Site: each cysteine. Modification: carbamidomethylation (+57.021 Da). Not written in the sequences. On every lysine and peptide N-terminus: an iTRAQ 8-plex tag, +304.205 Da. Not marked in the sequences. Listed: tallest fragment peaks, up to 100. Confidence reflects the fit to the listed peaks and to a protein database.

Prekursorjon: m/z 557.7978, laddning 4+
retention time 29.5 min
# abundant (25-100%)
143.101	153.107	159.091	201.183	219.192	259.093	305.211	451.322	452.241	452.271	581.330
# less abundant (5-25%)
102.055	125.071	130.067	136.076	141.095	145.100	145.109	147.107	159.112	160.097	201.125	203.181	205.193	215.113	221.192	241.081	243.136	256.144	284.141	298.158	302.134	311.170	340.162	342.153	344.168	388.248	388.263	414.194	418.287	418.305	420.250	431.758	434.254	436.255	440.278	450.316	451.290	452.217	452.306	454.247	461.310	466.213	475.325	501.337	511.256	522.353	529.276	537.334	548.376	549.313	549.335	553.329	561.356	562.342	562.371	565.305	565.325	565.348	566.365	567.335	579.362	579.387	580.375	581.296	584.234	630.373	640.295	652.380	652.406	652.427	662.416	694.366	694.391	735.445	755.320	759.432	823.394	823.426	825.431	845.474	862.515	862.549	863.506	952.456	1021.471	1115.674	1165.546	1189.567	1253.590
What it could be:
- M(ox)LEEESVDLPWQK | 0.99
Molecular formula: C85[13C]14H158N22[15N]2O31S | Precursor error: -1.6 ppm | Matched intensity: 30%
Ion assignments: 451.322 is y1 +K; 579.387 is y2 +Q; 862.515 is y4 +PW; 431.758 is y4 2+; 452.241 is b1 +M(ox); 565.325 is b2 +L; 694.366 is b3 +E; 823.426 is b4 +E; 952.456 is b5 +E; 1253.590 is b8 +SVD; 562.342 is y2-NH3; 845.474 is y4-NH3; 694.391 is y9-H2O 2+; 501.337 is b2-CH4SO; 630.373 is b3-CH4SO; 1021.471 is b6-H2O; 537.334 is a2; 302.134 is SVD internal; 102.055 is imm. E; 159.091 is imm. W; 305.211 is cleaved tag

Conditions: Source organism: Arachis hypogaea. Experimental condition: run type: fraction series; material: shell; extract: high-pH reversed-phase peptide fraction; itraq channels: mixed treatment conditions. The protease used was trypsin. Source instrument: TripleTOF 5600.